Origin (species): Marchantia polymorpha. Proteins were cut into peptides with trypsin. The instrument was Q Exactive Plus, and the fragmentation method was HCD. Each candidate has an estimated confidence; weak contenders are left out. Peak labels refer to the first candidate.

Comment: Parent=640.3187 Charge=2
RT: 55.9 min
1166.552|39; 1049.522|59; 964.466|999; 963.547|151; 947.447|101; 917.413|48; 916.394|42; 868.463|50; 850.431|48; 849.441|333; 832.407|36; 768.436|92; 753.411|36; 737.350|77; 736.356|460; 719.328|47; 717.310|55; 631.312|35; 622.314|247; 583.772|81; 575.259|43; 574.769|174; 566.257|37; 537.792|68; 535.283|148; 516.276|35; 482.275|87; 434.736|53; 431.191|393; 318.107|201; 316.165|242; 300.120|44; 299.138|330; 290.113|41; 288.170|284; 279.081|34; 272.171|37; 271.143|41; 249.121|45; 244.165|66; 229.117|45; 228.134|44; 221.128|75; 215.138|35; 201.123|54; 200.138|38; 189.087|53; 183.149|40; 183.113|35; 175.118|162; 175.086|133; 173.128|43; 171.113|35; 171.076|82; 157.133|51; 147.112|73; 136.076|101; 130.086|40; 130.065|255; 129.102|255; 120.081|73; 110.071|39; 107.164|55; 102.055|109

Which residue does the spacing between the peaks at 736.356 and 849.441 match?
A residue mass of 113.084, that of leucine or isoleucine (L/I), matches the observed gap of 113.085.

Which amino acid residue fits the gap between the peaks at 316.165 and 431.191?
Gap of 115.026 observed, consistent with residue mass 115.027 for aspartate (D).

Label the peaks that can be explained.
175.118 = y1, 200.138 = int(LN-28), 201.123 = int(DL-28), 228.134 = int(LN), 229.117 = int(DL), 288.170 = a2, 290.113 = int(W(ox)D-28), 316.165 = b2, 318.107 = int(W(ox)D), 431.191 = b3, 535.283 = y5, 574.769 = y10-18^2, 575.259 = y10-17^2, 583.772 = y10^2, 622.314 = y6, 631.312 = precursor-18^2, 719.328 = y7-17, 736.356 = y7, 832.407 = y8-17, 849.441 = y8, 947.447 = y9-17, 964.466 = y9

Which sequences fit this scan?
1) LW(ox)DLNSGTTTR (prob. 0.90)

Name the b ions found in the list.
b2 and b3.

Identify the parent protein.
Uncharacterized protein (AXG93_3096s1080, A0A176W725), residues 89 to 99.

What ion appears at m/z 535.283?
The m/z 535.283 peak is y5, meaning the last 5 residues (GTTTR), charge 1+.